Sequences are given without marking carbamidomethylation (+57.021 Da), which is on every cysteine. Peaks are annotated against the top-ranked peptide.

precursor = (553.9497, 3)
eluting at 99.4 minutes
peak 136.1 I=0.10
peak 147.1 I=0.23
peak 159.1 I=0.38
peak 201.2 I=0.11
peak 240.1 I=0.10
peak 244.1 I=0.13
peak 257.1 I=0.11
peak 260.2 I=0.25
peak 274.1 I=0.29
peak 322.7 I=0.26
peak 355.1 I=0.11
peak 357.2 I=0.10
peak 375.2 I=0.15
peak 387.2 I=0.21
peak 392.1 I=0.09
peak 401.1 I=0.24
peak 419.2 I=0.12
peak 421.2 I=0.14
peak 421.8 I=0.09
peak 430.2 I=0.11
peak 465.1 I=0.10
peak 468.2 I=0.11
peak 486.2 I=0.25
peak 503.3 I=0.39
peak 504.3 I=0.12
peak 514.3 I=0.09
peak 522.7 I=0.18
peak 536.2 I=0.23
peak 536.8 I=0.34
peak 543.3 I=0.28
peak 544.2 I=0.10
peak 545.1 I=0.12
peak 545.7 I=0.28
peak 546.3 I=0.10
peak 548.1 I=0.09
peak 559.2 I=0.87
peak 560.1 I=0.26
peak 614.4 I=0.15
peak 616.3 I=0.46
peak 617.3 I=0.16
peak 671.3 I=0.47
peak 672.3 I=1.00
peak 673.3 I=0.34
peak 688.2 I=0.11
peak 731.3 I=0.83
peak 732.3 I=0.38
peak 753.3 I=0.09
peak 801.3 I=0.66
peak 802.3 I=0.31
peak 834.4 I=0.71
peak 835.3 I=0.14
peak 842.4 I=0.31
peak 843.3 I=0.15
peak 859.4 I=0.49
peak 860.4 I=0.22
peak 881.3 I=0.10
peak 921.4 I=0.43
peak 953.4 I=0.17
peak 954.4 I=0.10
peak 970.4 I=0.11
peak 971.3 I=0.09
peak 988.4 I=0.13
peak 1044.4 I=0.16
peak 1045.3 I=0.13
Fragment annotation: y(1) 147.1 | y(2) 260.2 | y(3) 375.2 | y(4) 503.3 | y(5) 616.3 | y(6) 731.3 | y(7) 859.4 | y(8) 988.4 | b(4) 559.2 | b(5) 672.3 | b(6) 801.3 | b(6)^2 401.1 | b(7)^2 465.1 | b(8) 1044.4 | b(8)^2 522.7 | y(3)-18 or y(6)-18^2 357.2 | b(3) or y(7)^2 430.2 | prec-18^3 548.1 | immonium W 159.1 | y(4) iso1 504.3 | b(4) iso1 560.1 | y(5) iso1 617.3 | b(5) iso1 673.3 | y(6) iso1 732.3 | b(6) iso1 802.3 | y(7) iso1 860.4
Sequences that fit:
1) WRSEIEQDIQDLK | 99%
PTMs: none; Formula: C72H114N20O25; Precursor error: +0.5 ppm; Explained intensity: 55%; Bond coverage: 9 of 12; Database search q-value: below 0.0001; Organism: Mus musculus; Residues the ladder does not order: W1-E4

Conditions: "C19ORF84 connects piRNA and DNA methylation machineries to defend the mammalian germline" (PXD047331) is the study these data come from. organism=Mus musculus. Proteolysis was carried out with trypsin. MS2 spectra: HCD, acquired on Orbitrap Fusion Lumos. Low-resolution MS/MS; allow 0.5 m/z on fragment masses.